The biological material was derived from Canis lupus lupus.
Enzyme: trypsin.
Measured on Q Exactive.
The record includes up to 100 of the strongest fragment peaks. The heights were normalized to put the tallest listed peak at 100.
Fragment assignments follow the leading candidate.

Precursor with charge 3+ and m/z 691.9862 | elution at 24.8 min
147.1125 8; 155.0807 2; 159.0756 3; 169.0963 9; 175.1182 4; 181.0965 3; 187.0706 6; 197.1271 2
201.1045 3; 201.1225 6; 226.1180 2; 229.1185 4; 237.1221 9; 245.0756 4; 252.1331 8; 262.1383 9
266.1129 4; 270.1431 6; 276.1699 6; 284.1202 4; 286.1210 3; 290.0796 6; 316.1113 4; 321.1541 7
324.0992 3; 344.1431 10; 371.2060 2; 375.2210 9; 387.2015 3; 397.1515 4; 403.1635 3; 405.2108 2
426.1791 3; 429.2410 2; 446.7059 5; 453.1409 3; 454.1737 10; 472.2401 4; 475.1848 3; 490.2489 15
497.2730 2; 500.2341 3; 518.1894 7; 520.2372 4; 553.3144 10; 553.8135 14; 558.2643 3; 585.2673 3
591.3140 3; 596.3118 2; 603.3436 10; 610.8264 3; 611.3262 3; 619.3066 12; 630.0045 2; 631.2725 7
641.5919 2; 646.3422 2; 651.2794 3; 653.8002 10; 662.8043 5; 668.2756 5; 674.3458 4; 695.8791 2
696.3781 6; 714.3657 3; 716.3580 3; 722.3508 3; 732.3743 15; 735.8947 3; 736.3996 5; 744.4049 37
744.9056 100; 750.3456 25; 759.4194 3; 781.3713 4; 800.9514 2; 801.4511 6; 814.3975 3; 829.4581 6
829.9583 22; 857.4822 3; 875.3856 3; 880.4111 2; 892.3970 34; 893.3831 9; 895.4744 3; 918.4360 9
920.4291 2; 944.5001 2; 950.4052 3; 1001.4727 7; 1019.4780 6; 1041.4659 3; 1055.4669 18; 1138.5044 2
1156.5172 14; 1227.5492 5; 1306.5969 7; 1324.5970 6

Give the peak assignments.
y1 +K	147.1125
y2 +D	262.1383
y3 +L	375.2210
y4 +D	490.2489
y6 +EI	732.3743
y7 +C[Carbamidomethyl]	892.3970
y7^2	446.7059
y8 +Y	1055.4669
y9 +T	1156.5172
y10 +A	1227.5492
y11 +P	1324.5970
y11^2	662.8043
b2 +FK	276.1699
b3 +E	405.2108
b4 +D	520.2372
b5 +V	619.3066
b6 +M	750.3456
b8 +PA	918.4360
b9 +T	1019.4780
y4-H2O	472.2401
y6-H2O	714.3657
y7-NH3	875.3856
y9-H2O	1138.5044
y11-H2O	1306.5969
y11-H2O^2	653.8002
b3-H2O	387.2015
b9-H2O	1001.4727
a5	591.3140
a6	722.3508
int PAT-H2O	252.1331
int PAT	270.1431
int EDV	344.1431
int C[Carbamidomethyl]EI	403.1635
int YC[Carbamidomethyl]E	453.1409
int EDVM	475.1848
int C[Carbamidomethyl]EID	518.1894

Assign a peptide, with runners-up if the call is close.
FKEDVMPATYC[Carbamidomethyl]EIDLDK
Probability: 99%

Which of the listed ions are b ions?
b2, b3, b4, b5, b6, b8 and b9.

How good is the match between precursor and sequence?
Calculated m/z: 691.9884; error: -3.2 ppm.

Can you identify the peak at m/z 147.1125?
The m/z 147.1125 peak is y1, meaning the last residue (K), charge 1+.